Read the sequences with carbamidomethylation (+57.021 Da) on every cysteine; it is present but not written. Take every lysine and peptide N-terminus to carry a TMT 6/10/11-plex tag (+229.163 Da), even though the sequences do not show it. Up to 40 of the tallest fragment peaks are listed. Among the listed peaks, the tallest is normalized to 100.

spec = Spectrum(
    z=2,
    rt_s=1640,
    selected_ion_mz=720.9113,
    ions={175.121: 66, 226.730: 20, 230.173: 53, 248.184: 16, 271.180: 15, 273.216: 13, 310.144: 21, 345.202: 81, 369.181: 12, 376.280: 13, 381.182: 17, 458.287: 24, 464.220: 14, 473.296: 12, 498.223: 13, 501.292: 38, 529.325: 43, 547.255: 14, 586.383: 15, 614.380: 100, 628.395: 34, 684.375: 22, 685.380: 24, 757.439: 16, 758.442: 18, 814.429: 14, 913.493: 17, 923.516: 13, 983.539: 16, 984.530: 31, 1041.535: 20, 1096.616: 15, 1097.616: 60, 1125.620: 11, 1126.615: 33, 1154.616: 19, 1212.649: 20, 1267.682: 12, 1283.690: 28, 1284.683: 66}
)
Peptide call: DLAVEGN(-nh3)EIIR (confidence 0.70)
Observed mass: 1439.808 Da
Marked peaks: [(175.121, "y(1)"), (684.375, "y(6)"), (1096.616, "y(10)"), (345.202, "b(1)"), (458.287, "b(2)"), (529.325, "b(3)"), (628.395, "b(4)"), (757.439, "b(5)"), (271.180, "y(2)-NH3"), (230.173, "whole tag")]

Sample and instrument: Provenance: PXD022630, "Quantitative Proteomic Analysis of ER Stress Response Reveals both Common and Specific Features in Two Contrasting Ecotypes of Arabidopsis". The material is from Arabidopsis thaliana. The study compares the proteome response to endoplasmic reticulum stress, induced by tunicamycin, in seedlings of two Arabidopsis ecotypes (Col and Ler) differing in stress sensitivity, with a bzip28 bzip60 double mutant in the Col background as a further control. Untreated and treated seedlings were analysed in three biological replicates using TMT isobaric labelling, so each run holds a mix of conditions. Sample details: material: whole seedlings. Proteins were proteolysed with trypsin. Mass spectrometer: Q Exactive. Fragmentation method: HCD.